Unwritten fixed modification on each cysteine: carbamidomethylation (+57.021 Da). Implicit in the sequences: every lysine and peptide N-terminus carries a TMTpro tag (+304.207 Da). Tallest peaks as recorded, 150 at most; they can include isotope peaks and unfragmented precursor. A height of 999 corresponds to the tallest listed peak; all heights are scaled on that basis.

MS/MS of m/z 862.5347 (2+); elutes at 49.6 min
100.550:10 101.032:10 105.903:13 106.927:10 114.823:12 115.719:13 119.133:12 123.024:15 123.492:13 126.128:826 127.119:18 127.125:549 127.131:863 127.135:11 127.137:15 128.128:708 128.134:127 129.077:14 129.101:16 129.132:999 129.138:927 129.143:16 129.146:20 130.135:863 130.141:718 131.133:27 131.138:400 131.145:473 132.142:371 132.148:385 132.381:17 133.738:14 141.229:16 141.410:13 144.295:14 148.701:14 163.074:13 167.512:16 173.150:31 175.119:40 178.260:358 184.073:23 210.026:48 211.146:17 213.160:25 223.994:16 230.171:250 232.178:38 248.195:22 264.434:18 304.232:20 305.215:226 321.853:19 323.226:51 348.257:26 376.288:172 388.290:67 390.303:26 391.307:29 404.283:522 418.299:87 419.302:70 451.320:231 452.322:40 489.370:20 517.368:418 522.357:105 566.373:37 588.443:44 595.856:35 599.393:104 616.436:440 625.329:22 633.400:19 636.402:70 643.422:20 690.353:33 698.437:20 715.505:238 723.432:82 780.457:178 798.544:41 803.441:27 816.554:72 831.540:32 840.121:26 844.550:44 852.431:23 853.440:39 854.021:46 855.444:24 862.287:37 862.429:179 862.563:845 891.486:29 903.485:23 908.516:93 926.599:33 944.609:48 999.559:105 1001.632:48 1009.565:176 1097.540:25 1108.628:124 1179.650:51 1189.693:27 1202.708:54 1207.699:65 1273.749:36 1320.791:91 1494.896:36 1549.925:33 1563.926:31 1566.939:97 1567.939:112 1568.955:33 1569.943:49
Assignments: 126.128 [tag reporter] | 127.119 [tag reporter] | 127.125 [tag reporter] | 127.131 [tag reporter] | 127.135 [tag reporter] | 127.137 [tag reporter] | 128.128 [tag reporter] | 128.134 [tag reporter] | 129.132 [tag reporter] | 129.138 [tag reporter] | 129.143 [tag reporter] | 129.146 [tag reporter] | 130.135 [tag reporter] | 130.141 [tag reporter] | 131.133 [tag reporter] | 131.138 [tag reporter] | 131.145 [tag reporter] | 132.142 [tag reporter] | 132.148 [tag reporter] | 213.160 [internal-LV] | 305.215 [intact tag] | 376.288 [a1+] | 404.283 [b1+] | 451.320 [y1+] | 452.322 [y1+ isotope] | 489.370 [a2+] | 517.368 [b2+] | 522.357 [y2+] | 588.443 [a3+] | 616.436 [b3+] | 636.402 [y3+] | 715.505 [b4+] | 723.432 [y4+] | 780.457 [y5+] | 798.544 [b5-H2O+] | 816.554 [b5+] | 854.021 [parent-NH3++] | 891.486 [y6-NH3+] | 908.516 [y6+] | 926.599 [b6-H2O+] | 944.609 [b6+] | 1001.632 [b7+] | 1009.565 [y7+] | 1108.628 [y8+] | 1189.693 [y9-H2O+] | 1202.708 [b9+] | 1207.699 [y9+] | 1273.749 [b10+] | 1320.791 [y10+]
Peptide: VLVVTQGSNAK
Confidence: 0.99
Could also be: none found
Mods: only the fixed ones
Mass error: +3.4 ppm
Share of listed intensity explained: 77%
Bonds covered: 10 of 10

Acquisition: Sample organism: Mus musculus. Sample conditions: material: heart. Protease for the digest: trypsin. Measured on Orbitrap Fusion Lumos (HCD).